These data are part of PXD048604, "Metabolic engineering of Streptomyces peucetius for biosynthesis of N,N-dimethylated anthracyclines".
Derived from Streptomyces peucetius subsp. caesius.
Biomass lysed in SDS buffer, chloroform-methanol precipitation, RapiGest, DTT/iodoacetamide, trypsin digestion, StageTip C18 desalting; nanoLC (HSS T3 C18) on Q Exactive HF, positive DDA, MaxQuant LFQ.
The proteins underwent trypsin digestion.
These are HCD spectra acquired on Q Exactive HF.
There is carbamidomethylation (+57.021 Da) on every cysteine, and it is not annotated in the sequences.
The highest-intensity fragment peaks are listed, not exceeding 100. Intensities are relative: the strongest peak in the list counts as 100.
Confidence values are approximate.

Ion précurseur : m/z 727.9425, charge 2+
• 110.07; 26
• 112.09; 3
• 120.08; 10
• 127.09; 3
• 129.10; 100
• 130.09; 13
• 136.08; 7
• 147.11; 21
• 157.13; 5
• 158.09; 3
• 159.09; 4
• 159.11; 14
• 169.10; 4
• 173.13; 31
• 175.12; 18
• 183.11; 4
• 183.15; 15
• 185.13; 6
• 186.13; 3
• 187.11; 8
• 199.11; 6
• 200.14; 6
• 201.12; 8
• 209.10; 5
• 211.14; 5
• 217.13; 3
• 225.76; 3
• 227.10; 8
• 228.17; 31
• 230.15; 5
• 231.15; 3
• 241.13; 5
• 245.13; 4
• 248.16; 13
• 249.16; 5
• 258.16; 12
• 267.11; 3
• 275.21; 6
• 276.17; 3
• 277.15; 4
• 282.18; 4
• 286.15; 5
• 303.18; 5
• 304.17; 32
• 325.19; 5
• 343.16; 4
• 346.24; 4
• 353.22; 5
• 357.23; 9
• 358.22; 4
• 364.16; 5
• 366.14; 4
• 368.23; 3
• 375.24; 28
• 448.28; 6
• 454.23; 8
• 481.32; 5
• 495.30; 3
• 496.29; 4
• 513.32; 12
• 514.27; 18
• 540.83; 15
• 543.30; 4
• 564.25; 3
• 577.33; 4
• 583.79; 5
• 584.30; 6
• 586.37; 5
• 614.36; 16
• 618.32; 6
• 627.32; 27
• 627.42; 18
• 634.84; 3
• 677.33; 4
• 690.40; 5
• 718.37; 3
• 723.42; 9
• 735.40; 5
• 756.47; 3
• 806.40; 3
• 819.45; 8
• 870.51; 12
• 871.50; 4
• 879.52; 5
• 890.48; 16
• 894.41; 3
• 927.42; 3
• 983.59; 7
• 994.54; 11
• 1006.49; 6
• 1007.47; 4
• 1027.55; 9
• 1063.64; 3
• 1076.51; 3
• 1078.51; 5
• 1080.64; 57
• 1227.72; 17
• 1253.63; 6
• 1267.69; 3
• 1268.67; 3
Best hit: VKFPINEPAIAKK (toss-up); alternatively VKFPINEPALAKK (toss-up)
Mass alone cannot separate the I and L versions.
Precursor neutral mass: 1453.870 Da
What each peak is for the leading candidate: 147.11 y1 +K | 275.21 y2 +K | 346.24 y3 +A | 627.42 y6 +PAI | 756.47 y7 +E | 870.51 y8 +N | 983.59 y9 +I | 1080.64 y10 +P | 540.83 y10^2 | 1227.72 y11 +F | 614.36 y11^2 | 228.17 b2 +VK | 375.24 b3 +F | 129.10 y1-18 | 130.09 y1-17 | 211.14 b2-17 | 357.23 b3-18 | 358.22 b3-17 | 282.18 int. PAI | 325.19 int. PIN | 353.22 int. PAIA | 454.23 int. PINE | 481.32 int. PAIAK | 120.08 Imm-F
Looks chimeric with: SLPEHAEIESLTK/2 at m/z 727.39, with 201.12 b2 | 248.16 y2 | 448.28 y4 | 690.40 y6 | 819.45 y7 | 890.48 y8 | 1006.49 b9 | 1027.55 y9 | 1253.63 y11